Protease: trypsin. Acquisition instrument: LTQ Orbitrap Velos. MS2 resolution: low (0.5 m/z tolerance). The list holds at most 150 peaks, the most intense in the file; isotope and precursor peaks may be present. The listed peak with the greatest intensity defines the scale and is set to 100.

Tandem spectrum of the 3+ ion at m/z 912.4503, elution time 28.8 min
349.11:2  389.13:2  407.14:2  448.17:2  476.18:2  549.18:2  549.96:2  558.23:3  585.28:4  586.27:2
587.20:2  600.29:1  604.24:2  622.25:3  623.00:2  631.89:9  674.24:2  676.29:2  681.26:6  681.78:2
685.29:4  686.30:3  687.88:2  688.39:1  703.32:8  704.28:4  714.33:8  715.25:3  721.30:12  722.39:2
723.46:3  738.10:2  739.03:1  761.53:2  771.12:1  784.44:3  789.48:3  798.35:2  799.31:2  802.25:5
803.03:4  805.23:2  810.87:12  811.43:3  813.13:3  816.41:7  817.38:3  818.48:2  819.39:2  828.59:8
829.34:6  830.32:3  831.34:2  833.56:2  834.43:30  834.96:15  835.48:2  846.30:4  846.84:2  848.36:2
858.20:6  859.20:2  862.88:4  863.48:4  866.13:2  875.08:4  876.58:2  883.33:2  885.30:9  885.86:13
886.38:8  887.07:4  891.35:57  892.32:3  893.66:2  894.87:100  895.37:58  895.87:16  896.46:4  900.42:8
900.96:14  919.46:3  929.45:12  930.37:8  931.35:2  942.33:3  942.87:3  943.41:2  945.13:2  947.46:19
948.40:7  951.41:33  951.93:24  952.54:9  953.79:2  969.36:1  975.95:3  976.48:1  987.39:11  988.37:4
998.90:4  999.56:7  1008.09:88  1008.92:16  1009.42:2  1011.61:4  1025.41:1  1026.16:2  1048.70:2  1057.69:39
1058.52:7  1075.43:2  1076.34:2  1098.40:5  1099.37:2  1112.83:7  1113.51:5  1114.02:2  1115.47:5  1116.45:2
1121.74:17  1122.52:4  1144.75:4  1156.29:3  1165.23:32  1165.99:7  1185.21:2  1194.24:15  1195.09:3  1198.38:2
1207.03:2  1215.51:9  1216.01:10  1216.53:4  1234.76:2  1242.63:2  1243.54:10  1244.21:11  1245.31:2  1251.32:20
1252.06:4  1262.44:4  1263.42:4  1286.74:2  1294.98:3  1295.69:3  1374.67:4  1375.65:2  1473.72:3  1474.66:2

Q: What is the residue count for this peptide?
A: 25 residues in total.

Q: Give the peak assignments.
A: 349.11 [y3 +VCK]; 585.28 [y5 +HV]; 714.33 [y6 +E]; 829.34 [y7 +D]; 987.39 [y9 +GT]; 1115.47 [y10 +Q]; 1262.44 [y11 +M(ox)]; 631.89 [y11(2+)]; 681.26 [y12(2+) +V]; 894.87 [y16(2+)]; 951.41 [y17(2+) +L]; 1008.09 [y18(2+) +L]; 1057.69 [y19(2+) +V]; 1121.74 [y20(2+) +Q]; 1165.23 [y21(2+) +S]; 1216.01 [y22(2+) +T]; 1251.32 [y23(2+) +A]; 407.14 [b4]; 622.25 [b6 +SQ]; 721.30 [b7 +V]; 834.43 [b8 +L]; 947.46 [b9 +L]; 1374.67 [b13]; 1473.72 [b14 +V]; 1194.24 [b22(2+)]; 1243.54 [b23(2+) +V]; 885.86 [y16-H2O(2+)]; 476.18 [b5-H2O]; 604.24 [b6-H2O]; 703.32 [b7-H2O]; 816.41 [b8-H2O]; 929.45 [b9-H2O]; 810.87 [b15(2+) or y22(3+)]; 715.25 [y6 13C]; 722.39 [b7 13C]; 830.32 [y7 13C]; 948.40 [b9 13C]; 988.37 [y9 13C]; 1116.45 [y10 13C]; 1263.42 [y11 13C]; 1375.65 [b13 13C]; 1474.66 [b14 13C]

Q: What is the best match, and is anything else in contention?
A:
* YAATSQVLLPSKDVM(ox)QGTDEHVVCK (0.99)

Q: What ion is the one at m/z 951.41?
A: Ion y17(2+) is the peak at m/z 951.41: the last 17 residues (LPSKDVMQGTDEHVVCK), charge 2+.

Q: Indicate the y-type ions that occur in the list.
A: y3, y5, y6, y7, y9, y10, y11, y12, y16, y17, y18, y19, y20, y21, y22 and y23.